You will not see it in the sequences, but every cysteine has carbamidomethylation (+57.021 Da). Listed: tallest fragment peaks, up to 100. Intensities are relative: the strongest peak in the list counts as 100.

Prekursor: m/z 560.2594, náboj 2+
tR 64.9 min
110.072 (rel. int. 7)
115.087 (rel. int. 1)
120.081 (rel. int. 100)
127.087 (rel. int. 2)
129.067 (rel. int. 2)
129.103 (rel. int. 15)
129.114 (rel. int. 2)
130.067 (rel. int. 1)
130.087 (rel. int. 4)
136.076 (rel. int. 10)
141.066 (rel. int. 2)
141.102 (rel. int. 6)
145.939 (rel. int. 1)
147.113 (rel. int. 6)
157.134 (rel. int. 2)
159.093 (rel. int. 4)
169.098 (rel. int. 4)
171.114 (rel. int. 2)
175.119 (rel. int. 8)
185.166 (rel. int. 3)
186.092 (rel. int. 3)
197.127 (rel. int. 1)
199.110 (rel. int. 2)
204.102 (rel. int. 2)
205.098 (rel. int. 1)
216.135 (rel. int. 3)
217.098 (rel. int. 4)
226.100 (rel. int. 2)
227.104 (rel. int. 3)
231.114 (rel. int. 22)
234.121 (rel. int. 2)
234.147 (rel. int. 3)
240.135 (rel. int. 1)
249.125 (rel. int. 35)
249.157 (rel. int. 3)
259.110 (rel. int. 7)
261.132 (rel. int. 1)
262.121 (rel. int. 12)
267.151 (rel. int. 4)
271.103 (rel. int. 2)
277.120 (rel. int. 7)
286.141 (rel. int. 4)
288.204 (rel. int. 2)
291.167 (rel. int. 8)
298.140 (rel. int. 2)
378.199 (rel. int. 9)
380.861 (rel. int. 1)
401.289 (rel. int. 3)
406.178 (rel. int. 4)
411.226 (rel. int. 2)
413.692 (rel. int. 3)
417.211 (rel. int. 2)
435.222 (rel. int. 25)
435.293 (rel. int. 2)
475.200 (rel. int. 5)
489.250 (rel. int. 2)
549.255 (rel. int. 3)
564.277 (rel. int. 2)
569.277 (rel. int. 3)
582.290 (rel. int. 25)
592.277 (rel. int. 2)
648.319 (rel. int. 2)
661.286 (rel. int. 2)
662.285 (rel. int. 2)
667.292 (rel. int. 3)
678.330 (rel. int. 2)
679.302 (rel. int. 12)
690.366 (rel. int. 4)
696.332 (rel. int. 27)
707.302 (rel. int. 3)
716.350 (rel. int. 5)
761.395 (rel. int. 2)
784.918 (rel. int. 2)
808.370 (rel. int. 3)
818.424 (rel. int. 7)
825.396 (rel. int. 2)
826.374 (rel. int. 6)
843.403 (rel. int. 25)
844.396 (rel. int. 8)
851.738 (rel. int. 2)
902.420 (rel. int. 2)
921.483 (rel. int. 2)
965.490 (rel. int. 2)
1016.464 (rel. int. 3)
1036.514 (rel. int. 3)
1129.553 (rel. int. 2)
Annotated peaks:
- 147.11: y1
- 234.15: y2
- 291.17: y3
- 378.20: y4
- 435.22: y5
- 582.29: y6
- 696.33: y7
- 843.40: y8
- 277.12: b2
- 129.10: y1-H2O
- 130.09: y1-NH3
- 216.14: y2-H2O
- 417.21: y5-H2O
- 564.28: y6-H2O
- 678.33: y7-H2O
- 679.30: y7-NH3
- 825.40: y8-H2O
- 826.37: y8-NH3
- 413.69: y8-NH3++
- 259.11: b2-H2O
- 406.18: b3-H2O
- 667.29: b5-H2O
- 249.13: a2
- 205.10: int FG
- 262.12: int FN
- 120.08: imm. F
Candidate: EFFNFGSGSK 99%
Formula: C52H70N12O16
Matched intensity: 64%
Source protein: Fibrinogen alpha chain (FGA, A0A6J0SKZ0)
Observed mass: 1118.504 Da
Order not shown by the fragments: E1-F2

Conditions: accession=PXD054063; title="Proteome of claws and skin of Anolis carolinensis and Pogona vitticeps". Species in the dataset: Anolis carolinensis and Pogona vitticeps. Experimental condition: material: back skin. The protein sample was treated with trypsin for digestion. The instrument in this experiment was Orbitrap Exploris 480; ions were fragmented by HCD.